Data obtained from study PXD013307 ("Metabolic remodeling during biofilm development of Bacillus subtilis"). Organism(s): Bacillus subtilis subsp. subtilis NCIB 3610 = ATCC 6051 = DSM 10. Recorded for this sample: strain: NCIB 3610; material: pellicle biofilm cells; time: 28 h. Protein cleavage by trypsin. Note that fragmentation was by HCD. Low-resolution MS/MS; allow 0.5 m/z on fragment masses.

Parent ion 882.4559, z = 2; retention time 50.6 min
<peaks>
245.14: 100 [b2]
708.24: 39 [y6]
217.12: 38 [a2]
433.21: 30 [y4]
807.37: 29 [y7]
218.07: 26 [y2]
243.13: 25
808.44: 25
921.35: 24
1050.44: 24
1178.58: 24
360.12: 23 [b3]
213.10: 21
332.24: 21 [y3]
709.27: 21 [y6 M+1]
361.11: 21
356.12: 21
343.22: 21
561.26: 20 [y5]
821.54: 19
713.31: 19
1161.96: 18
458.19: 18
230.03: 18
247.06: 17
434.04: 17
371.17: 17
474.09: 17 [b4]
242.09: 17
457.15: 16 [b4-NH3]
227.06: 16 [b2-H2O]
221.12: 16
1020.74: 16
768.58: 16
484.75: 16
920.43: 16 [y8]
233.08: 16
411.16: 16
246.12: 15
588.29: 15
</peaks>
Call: IMDNLQEIVFQTNAK (confidence 99%)
Mods: none
Molecular formula: C77H126N20O25S
Precursor error: +2.8 ppm
Bonds covered: 10 of 14
Organism: Bacillus subtilis